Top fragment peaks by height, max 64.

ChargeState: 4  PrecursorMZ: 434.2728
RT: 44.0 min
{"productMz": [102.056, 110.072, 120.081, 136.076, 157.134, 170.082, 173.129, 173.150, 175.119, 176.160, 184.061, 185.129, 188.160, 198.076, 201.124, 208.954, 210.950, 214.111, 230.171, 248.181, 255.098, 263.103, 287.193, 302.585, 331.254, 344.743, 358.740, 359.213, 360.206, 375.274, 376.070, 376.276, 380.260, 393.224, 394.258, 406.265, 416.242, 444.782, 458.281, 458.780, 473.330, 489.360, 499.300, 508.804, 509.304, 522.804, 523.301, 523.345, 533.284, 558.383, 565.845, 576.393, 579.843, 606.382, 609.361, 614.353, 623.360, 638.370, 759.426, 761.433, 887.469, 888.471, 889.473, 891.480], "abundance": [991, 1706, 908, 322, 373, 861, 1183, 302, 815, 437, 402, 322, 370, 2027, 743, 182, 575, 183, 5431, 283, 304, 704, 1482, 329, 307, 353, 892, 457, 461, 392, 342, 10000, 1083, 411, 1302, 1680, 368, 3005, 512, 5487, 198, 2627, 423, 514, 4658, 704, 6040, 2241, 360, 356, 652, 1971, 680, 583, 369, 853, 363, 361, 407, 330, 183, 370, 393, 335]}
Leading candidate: [+229.1629]-EK[+229.1629]AEELSLK[+229.1629]
How sure: secure, 99%
Chemical formula: C69[13C]12H139N14[15N]3O23
Monoisotopic mass: 1733.0543 Da
Precursor mass error: +4.5 ppm
Intensity explained: 53%
Cleavages seen: 8 of 8
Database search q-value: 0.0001
Protein match: Myomesin-1 (Myom1, Q62234)
Location: 228-236
Measured neutral mass: 1733.062 Da
Order not fixed by the main ion series: none
What each peak is:
376.276	y1 +K[+229.1629]
489.360	y2 +L
576.393	y3 +S
359.213	b1 +[+229.1629]-E
358.740	b2++ +K[+229.1629]
394.258	b3++ +A
458.780	b4++ +E
523.301	b5++ +E
579.843	b6++ +L
623.360	b7++ +S
558.383	y3-H2O
614.353	b7-H2O++
173.129	LS-CO internal
201.124	LS internal
102.056	imm. E
230.171	intact tag

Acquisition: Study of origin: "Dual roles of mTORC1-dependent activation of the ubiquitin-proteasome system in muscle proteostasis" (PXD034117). The origin of the sample is Mus musculus. Recorded for this sample: material: skeletal muscle. Enzymatic digestion was performed using trypsin. Instrument used: Q Exactive HF.